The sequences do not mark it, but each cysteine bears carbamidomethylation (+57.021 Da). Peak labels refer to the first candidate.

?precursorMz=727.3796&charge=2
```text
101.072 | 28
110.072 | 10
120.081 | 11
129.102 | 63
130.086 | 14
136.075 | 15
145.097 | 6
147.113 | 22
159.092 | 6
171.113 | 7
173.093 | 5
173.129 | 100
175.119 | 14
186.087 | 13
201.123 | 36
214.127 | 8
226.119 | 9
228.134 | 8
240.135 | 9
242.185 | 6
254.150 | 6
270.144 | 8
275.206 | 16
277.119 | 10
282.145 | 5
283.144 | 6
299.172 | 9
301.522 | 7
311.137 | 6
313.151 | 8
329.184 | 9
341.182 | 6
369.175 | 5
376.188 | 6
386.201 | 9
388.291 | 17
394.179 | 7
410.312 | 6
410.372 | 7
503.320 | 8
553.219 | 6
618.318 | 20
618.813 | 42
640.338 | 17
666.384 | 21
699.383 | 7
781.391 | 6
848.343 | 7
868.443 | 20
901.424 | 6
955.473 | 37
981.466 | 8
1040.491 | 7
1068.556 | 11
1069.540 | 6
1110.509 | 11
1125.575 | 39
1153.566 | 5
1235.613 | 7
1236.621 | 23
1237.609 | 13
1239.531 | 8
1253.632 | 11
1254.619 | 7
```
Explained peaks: 147.113 is y1+ +K | 275.206 is y2+ +K | 388.291 is y3+ +L | 503.320 is y4+ +D | 666.384 is y5+ +Y | 868.443 is y7+ +SD | 955.473 is y8+ +S | 1068.556 is y9+ +L | 1125.575 is y10+ +G | 1253.632 is y11+ +Q | 201.123 is b2+ +TV | 329.184 is b3+ +Q | 386.201 is b4+ +G | 129.102 is y1-H2O+ | 130.086 is y1-NH3+ | 1235.613 is y11-H2O+ | 1236.621 is y11-NH3+ | 618.318 is y11-H2O++ | 618.813 is y11-NH3++ | 369.175 is b4-NH3+ | 173.129 is a2+ | 171.113 is int GL | 186.087 is int QG | 228.134 is int VQ | 242.185 is int LK | 299.172 is int QGL | 101.072 is Imm-Q | 136.075 is Imm-Y
Peptide call: TVQGLSSDYDLKK
Match confidence: 99%
Formula: C63H104N16O23
Intensity explained: 69%
Bond coverage: 10 of 12
Source protein: SUI1 domain-containing protein (DPMN_185544, A0A9D4DL54)
Protein positions: 49-61
Neutral mass: 1452.745 Da

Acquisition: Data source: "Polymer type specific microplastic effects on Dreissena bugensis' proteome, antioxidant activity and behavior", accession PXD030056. Sample: Dreissena rostriformis bugensis. The proteins were cleaved with trypsin. The mass spectrometer was Q Exactive HF-X.